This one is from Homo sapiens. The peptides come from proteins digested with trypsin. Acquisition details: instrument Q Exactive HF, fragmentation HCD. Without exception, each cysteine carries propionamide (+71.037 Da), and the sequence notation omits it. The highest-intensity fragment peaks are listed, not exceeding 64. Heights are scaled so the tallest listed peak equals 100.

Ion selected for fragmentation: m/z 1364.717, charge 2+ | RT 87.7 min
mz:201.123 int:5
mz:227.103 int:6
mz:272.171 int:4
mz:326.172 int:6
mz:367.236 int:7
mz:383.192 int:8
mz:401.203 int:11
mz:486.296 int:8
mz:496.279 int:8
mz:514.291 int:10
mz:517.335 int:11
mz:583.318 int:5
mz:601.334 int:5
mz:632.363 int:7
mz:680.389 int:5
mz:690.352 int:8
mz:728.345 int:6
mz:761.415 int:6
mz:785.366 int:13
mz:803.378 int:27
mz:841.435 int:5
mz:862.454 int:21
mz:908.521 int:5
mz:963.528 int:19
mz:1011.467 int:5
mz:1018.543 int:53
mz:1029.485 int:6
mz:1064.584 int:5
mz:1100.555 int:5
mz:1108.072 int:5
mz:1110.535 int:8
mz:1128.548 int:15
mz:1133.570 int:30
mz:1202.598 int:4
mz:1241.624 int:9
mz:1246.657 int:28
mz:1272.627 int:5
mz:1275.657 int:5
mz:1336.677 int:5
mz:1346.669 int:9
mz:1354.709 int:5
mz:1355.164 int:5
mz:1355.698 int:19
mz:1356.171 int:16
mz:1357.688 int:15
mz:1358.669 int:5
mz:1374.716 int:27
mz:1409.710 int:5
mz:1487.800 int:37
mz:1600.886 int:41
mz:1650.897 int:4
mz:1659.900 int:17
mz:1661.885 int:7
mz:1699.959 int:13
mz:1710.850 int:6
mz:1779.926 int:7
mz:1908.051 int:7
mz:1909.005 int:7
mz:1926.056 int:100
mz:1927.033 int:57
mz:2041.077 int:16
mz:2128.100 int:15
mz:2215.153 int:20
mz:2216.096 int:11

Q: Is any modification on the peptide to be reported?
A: No modifications to list.

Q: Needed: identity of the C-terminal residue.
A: K, that is, lysine.

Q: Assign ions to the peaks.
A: 201.123: internal SL; 227.103: internal PE; 326.172: internal PEV; 383.192: b4-H2O+; 401.203: b4+; 486.296: a5+; 496.279: b5-H2O+; 514.291: b5+; 517.335: y4+; 583.318: b6-H2O+; 632.363: y5+; 761.415: y6+; 785.366: b8-H2O+; 803.378: b8+; 862.454: y7+; 963.528: y17++; 1011.467: b10-H2O+; 1018.543: y9+; 1029.485: b10+; 1100.555: a11+; 1108.072: y20++; 1110.535: b11-H2O+; 1128.548: b11+; 1133.570: y10+; 1241.624: b12+; 1246.657: y11+; 1354.709: b13+; 1355.698: p-H2O++; 1357.688: y12-NH3+; 1374.716: y12+; 1487.800: y13+; 1600.886: y14+; 1699.959: y15+; 1908.051: y17-H2O+; 1909.005: y17-NH3+; 1926.056: y17+; 2041.077: y18+; 2128.100: y19+; 2215.153: y20+

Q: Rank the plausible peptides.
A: LAESLSSDPEVLLQIDGVTEDKLEK (confidence 99%)

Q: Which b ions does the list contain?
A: b4, b5, b8, b10, b11, b12 and b13.

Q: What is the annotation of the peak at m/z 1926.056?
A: At m/z 1926.056: y17+, corresponding to the last 17 residues (PEVLLQIDGVTEDKLEK), charge 1+.

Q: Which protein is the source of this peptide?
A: RecQ-like DNA helicase BLM (BLM, P54132), residues 1249 to 1273.

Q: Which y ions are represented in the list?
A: y4, y5, y6, y7, y9, y10, y11, y12, y13, y14, y15, y17, y18, y19 and y20.